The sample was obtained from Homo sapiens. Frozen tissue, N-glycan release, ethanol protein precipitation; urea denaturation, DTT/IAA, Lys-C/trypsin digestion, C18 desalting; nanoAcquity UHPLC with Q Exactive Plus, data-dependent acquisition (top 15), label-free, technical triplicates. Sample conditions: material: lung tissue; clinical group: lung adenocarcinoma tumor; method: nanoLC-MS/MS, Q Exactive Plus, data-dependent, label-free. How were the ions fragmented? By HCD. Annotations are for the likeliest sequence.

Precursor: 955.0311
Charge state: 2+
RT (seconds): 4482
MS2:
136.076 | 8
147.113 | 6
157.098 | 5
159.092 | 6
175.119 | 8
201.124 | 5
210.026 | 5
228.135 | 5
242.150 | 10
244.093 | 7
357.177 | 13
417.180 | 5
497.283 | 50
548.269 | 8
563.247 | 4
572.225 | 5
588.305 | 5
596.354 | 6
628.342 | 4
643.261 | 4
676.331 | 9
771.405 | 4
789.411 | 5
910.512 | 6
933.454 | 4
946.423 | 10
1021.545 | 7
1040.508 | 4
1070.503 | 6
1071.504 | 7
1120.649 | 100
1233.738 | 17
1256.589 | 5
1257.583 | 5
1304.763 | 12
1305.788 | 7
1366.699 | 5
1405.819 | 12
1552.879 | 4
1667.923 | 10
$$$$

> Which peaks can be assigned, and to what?
175.119 y1, 201.124 internal TV, 228.135 internal LN, 242.150 b2, 244.093 internal QN(+0.98), 357.177 b3, 497.283 y4, 596.354 y5, 676.331 b6, 771.405 b7-H2O, 789.411 b7, 910.512 y8, 1120.649 y10, 1233.738 y11, 1304.763 y12, 1405.819 y13, 1552.879 y14, 1667.923 y15

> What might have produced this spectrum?
IQN(+0.98)FTALPLNTVVPPQR
Reliability: high

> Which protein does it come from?
Translocon-associated protein subunit alpha (SSR1, P43307), residues 134 to 150.